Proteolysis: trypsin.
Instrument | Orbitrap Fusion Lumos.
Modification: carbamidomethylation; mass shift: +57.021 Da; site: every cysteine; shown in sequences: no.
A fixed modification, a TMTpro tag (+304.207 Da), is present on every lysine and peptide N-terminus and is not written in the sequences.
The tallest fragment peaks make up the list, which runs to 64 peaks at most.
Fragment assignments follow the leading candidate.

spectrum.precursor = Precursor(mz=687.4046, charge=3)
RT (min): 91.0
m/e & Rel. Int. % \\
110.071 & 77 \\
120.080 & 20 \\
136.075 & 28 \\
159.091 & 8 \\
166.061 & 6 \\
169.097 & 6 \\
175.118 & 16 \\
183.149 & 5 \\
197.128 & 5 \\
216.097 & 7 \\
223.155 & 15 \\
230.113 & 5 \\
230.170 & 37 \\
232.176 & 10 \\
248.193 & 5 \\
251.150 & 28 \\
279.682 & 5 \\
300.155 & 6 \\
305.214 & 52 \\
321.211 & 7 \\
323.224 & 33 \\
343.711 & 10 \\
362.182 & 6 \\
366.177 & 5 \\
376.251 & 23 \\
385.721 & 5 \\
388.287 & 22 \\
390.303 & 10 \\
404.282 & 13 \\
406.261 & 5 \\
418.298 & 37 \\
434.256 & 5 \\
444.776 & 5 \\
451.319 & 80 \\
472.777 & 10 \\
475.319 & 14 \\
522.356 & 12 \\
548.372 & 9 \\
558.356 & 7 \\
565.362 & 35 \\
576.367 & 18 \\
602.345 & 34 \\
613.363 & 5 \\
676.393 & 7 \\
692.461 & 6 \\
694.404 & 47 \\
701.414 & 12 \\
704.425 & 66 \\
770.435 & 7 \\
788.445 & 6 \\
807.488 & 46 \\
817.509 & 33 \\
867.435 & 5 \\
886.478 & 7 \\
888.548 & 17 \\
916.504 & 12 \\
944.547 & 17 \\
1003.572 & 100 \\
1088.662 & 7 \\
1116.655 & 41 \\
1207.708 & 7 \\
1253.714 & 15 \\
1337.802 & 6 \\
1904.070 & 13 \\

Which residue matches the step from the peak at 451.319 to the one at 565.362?
The match is asparagine (N): gap 114.043, residue mass 114.043.

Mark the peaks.
451.319: y1, 565.362: y2, 694.404: y3, 807.488: y4, 944.547: y5, 472.777: y5++, 418.298: b1, 475.319: b2, 576.367: b3, 704.425: b4, 817.509: b5, 888.548: b6, 1003.572: b7, 1116.655: b8, 1253.714: b9, 676.393: y3-H2O, 558.356: b3-H2O, 390.303: a1, 548.372: a3, 1088.662: a8, 223.155: internal LH-CO, 230.113: internal TQ, 251.150: internal LH, 300.155: internal LAD, 366.177: internal DLH, 110.071: imm(H), 305.214: tag ion

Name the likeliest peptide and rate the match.
LGTQLADLHLENK
Confidence in the match: very high
Other candidates: -